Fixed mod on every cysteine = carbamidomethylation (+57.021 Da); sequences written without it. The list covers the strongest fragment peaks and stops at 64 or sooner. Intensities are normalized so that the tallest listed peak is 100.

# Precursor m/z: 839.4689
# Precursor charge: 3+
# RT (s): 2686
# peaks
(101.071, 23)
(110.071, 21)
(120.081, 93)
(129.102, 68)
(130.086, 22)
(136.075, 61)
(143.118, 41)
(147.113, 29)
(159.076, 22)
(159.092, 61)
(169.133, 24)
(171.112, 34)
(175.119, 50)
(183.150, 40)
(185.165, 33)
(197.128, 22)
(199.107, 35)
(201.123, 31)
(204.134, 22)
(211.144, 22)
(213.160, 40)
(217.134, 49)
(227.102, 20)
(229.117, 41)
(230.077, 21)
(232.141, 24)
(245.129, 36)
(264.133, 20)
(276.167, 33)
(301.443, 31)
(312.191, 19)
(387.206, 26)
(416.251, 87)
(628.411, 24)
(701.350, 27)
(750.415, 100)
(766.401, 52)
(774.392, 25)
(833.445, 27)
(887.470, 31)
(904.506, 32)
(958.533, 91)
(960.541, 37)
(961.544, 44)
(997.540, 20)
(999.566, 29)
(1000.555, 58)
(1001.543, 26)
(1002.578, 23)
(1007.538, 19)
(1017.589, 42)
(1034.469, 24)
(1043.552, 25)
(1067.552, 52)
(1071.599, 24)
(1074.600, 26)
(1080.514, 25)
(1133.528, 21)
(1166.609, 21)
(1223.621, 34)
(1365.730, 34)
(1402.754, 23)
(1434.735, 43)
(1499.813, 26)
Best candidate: QQLNIHGLLPPSFISQDIQVLR
Match probability: 0.90
Calculated monoisotopic mass: 2515.3911 Da
Explained intensity: 34%
Backbone bonds with an ion: 10 of 21
Protein: Malic enzyme (ME1, A0A3Q2LP79)
Species: Equus caballus
Precursor neutral mass: 2515.385 Da
Order not shown by the fragments: Q1-I5, H6-L8, P11-F13, S15-Q16, Q19-L21
Matched peaks:
a1: 101.071
imm H: 110.071
imm F: 120.081
y1: 175.119
b7-H2O(2+): 387.206
y5: 628.411
y13(2+): 750.415
b7-NH3: 774.392
b16(2+): 887.470
b8: 904.506
y8: 958.533
y17(2+): 960.541
b9-H2O: 999.566
b9-NH3: 1000.555
b18(2+): 1001.543
b9: 1017.589
y9: 1071.599
y12: 1402.754
y13: 1499.813

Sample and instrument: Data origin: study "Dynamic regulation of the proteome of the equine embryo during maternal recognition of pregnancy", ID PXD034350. This one is from Equus caballus. Sample details: material: embryo (conceptus). Digestion protease: trypsin. The mass spectrometer used was Q Exactive HF, with HCD as the fragmentation method.